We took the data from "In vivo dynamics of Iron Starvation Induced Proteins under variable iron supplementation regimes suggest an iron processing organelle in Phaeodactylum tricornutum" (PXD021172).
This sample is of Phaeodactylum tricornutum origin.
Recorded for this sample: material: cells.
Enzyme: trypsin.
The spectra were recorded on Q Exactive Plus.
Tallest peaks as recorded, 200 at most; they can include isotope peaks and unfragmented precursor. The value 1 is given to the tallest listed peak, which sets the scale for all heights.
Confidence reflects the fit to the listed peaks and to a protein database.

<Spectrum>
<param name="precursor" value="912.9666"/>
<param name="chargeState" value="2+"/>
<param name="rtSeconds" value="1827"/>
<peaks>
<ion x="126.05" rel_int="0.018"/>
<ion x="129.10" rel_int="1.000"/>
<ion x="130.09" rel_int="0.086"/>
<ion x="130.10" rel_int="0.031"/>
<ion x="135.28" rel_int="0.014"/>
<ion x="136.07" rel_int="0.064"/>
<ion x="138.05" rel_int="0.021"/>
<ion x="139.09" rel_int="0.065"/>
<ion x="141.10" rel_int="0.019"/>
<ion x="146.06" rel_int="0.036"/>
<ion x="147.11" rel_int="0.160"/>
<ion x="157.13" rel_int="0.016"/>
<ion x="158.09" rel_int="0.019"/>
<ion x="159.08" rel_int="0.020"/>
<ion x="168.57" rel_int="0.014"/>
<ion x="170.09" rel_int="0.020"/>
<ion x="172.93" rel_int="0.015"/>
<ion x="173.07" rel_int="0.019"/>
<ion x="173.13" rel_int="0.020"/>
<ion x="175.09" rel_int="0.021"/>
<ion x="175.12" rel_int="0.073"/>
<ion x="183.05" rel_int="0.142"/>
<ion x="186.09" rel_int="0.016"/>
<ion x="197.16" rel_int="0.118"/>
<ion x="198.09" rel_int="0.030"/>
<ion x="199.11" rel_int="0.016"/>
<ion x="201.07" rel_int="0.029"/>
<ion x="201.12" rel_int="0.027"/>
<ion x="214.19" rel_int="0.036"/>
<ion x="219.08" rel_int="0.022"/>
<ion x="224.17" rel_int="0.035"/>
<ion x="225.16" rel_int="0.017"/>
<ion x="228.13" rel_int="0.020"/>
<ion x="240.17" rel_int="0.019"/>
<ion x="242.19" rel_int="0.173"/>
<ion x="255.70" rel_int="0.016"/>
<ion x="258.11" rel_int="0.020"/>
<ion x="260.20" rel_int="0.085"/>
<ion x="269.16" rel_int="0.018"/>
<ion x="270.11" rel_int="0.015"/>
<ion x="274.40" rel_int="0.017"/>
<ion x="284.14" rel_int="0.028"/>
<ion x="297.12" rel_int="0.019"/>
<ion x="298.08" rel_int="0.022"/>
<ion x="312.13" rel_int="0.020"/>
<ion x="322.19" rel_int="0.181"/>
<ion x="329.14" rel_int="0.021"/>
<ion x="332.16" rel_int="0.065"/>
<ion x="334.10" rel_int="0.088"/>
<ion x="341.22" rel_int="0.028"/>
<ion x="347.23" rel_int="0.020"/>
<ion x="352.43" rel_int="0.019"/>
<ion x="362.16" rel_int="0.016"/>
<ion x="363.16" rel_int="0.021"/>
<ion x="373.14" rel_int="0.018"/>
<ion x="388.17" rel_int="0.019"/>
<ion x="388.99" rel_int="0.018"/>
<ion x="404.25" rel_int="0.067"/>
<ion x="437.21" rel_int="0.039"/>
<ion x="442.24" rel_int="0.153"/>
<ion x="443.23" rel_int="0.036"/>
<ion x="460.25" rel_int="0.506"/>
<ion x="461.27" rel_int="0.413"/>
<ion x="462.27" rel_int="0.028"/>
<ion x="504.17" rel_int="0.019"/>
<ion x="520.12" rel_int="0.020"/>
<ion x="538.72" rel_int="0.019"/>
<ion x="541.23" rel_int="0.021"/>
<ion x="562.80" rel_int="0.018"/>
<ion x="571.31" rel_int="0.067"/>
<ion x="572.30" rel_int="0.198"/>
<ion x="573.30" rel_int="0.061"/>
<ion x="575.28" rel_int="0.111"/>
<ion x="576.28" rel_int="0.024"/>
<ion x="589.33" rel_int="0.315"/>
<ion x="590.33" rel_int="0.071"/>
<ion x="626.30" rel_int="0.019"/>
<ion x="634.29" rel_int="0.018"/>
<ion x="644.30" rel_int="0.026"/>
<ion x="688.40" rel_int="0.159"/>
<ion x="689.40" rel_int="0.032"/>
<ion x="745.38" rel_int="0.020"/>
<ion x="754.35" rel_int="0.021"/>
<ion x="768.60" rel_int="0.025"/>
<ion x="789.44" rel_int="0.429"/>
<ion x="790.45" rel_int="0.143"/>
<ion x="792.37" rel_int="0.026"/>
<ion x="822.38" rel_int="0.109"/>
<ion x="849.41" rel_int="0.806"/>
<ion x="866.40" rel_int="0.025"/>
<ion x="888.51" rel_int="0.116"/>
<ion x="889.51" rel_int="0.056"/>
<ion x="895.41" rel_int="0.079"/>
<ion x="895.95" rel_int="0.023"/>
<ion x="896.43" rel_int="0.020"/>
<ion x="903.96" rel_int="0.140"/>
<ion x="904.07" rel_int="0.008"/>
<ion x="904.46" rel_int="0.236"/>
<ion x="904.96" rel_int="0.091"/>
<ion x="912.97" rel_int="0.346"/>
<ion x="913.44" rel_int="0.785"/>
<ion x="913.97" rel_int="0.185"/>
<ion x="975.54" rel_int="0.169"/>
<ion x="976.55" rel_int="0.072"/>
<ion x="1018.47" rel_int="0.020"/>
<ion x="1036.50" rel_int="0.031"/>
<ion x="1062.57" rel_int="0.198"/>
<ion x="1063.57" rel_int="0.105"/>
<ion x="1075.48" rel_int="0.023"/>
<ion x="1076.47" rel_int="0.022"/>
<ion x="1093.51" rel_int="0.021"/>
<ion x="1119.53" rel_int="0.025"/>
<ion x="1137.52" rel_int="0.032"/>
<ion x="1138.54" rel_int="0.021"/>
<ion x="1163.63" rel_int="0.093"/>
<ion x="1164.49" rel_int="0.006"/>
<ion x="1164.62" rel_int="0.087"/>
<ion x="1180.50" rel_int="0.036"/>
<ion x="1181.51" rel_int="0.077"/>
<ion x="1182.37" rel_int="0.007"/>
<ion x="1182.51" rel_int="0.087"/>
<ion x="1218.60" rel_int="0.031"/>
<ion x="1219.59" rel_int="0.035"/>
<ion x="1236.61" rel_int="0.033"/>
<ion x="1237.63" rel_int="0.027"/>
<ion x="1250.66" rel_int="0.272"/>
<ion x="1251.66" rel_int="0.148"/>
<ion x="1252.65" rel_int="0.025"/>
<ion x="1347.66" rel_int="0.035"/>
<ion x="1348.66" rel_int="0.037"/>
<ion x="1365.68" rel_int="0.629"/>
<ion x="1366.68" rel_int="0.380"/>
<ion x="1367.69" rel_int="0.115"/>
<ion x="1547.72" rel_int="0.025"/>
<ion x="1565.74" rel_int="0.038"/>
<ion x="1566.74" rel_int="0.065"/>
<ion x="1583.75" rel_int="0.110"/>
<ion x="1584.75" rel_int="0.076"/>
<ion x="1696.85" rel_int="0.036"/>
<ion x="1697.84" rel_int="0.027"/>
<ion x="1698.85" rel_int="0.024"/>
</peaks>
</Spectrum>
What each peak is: y1 +K = 147.11; y2 +L = 260.20; y3 +S = 347.23; y4 +G = 404.25; y5 +G = 461.27; y6 +Q = 589.33; y7 +V = 688.40; y8 +T = 789.44; y9 +V = 888.51; y10 +S = 975.54; y11 +S = 1062.57; y12 +T = 1163.63; y13 +S = 1250.66; y14 +D = 1365.68; y15 +W[+31.9898] = 1583.75; y15²⁺ = 792.37; b2 +KI = 242.19; b3 +W[+31.9898] = 460.25; b4 +D = 575.28; b9 = 1036.50; b11 +TV = 1236.61; b15 = 1565.74; y1-H2O = 129.10; y1-NH3 = 130.09; y6-H2O = 571.31; y6-NH3 = 572.30; y14-NH3 = 1348.66; b2-H2O = 224.17; b2-NH3 = 225.16; b3-H2O = 442.24; b3-NH3 = 443.23; b5-H2O = 644.30; b9-H2O = 1018.47; b10-H2O = 1119.53; b11-H2O = 1218.60; b11-NH3 = 1219.59; b15-H2O = 1547.72; a2 = 214.19; precursor-H2O²⁺ = 903.96; precursor²⁺ = 912.97; internal QG-CO = 158.09; internal VT-CO = 173.13; internal QG = 186.09; internal VT = 201.12; internal VQ = 228.13; internal IW[+31.9898] = 332.16; internal W[+31.9898]D = 334.10; y1-H2O+i = 130.10; y5+i = 462.27; y6-NH3+i = 573.30; b4+i = 576.28; y6+i = 590.33; y7+i = 689.40; y8+i = 790.45; y9+i = 889.51; precursor-H2O²⁺+i = 904.46; precursor-H2O²⁺+2i = 904.96; y10+i = 976.55; y11+i = 1063.57; y12+i = 1164.62; y13+i = 1251.66; y14+i = 1366.68; y14+2i = 1367.69; b15+i = 1566.74; y15+i = 1584.75
Possible sequences: {"KIW[+31.9898]DSTSSVTVQGGSLK": 0.90}
Modifications: dioxidation on W3
Elemental formula: C78H129N21O29
Calculated monoisotopic mass: 1823.9265 Da
Species: Phaeodactylum tricornutum